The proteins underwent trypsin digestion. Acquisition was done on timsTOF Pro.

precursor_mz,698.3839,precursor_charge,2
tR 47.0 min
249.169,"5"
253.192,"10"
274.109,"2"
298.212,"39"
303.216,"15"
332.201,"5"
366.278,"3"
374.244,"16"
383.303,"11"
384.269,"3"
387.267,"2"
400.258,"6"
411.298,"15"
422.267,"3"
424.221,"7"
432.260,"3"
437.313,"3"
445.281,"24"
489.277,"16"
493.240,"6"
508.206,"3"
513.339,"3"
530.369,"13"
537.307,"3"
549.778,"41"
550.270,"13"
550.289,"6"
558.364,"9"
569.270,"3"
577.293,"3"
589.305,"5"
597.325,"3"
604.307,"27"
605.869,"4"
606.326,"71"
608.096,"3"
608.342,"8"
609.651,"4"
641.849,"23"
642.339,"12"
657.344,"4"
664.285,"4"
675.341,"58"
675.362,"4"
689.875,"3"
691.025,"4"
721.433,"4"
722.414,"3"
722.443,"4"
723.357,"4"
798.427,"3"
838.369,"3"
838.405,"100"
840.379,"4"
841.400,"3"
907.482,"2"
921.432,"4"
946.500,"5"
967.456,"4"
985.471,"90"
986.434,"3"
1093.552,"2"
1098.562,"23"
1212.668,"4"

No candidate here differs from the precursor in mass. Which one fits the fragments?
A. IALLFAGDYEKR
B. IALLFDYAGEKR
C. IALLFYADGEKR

Option: C; peptide: IALLFYADGEKR. b and y ions that find a matching peak: 13 for A, 15 for B and 18 for C.

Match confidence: very strong
Explained peaks: 298.212 -> b3 | 303.216 -> y2 | 374.244 -> int. LLF | 383.303 -> a4 | 411.298 -> b4 | 424.221 -> int. LFY | 432.260 -> y3 | 445.281 -> int. ALLF | 489.277 -> y4 | 493.240 -> y8 2+ | 530.369 -> a5 | 537.307 -> int. LLFY | 549.778 -> y9 2+ | 558.364 -> b5 | 597.325 -> y10-H2O 2+ | 604.307 -> y5 | 606.326 -> y10 2+ | 641.849 -> y11 2+ | 657.344 -> y6-H2O | 675.341 -> y6 | 689.875 -> parent-NH3 2+ | 721.433 -> b6 | 838.405 -> y7 | 907.482 -> b8 | 946.500 -> b9-H2O | 967.456 -> y8-H2O | 985.471 -> y8 | 1093.552 -> b10 | 1098.562 -> y9